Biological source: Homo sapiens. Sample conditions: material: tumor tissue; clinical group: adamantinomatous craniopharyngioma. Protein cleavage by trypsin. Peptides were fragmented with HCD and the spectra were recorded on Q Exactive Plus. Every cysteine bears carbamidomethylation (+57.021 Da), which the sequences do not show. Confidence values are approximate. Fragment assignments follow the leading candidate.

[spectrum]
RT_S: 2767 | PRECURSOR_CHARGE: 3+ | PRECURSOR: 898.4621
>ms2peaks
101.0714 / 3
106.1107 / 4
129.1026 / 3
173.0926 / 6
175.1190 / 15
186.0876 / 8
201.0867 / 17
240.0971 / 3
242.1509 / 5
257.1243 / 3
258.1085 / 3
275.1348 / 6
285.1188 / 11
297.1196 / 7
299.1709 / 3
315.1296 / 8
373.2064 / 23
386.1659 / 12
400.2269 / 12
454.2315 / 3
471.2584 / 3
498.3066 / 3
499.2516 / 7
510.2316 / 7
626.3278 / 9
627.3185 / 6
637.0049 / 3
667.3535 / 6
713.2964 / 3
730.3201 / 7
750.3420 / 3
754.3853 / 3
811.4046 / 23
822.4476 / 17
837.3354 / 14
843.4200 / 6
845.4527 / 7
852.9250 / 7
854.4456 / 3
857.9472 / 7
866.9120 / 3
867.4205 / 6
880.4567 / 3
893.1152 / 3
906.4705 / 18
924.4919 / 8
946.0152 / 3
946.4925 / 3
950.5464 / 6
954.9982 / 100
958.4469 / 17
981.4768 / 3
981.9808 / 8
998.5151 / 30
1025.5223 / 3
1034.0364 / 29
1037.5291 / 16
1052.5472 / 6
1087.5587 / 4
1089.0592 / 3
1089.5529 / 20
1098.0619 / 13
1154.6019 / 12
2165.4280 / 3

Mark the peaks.
175.1190  y1 +R
400.2269  y3 +PQ
626.3278  y5 +PE
822.4476  y7 +PV
950.5464  y8 +K
857.9472  y16²⁺
906.4705  y17²⁺ +P
954.9982  y18²⁺ +P
998.5151  y19²⁺ +S
1034.0364  y20²⁺ +A
1098.0619  y21²⁺ +Q
1154.6019  y22²⁺ +L
201.0867  b2 +AE
258.1085  b3 +G
386.1659  b4 +Q
499.2516  b5 +L
946.4925  y18-NH3²⁺
1089.0592  y21-H2O²⁺
240.0971  b3-H2O
1025.5223  b21-H2O²⁺
173.0926  a2
471.2584  a5
186.0876  int(GQ)
242.1509  int(QL)
297.1196  int(EGQ-H2O)
299.1709  int(GQL)
315.1296  int(EGQ)
101.0714  imm(Q)

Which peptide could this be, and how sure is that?
AEGQLQASPPGAAEGHLEKPVPEPQR
Probability correct: 99%

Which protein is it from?
Isoform 2 of NADH dehydrogenase [ubiquinone] flavoprotein 3, mitochondrial (NDUFV3, P56181-2), residues 318 to 343.

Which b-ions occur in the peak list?
b2, b3, b4 and b5.

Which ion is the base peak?
The signal at m/z 954.9982 corresponds to y18²⁺, namely the last 18 residues (PPGAAEGHLEKPVPEPQR), charge 2+.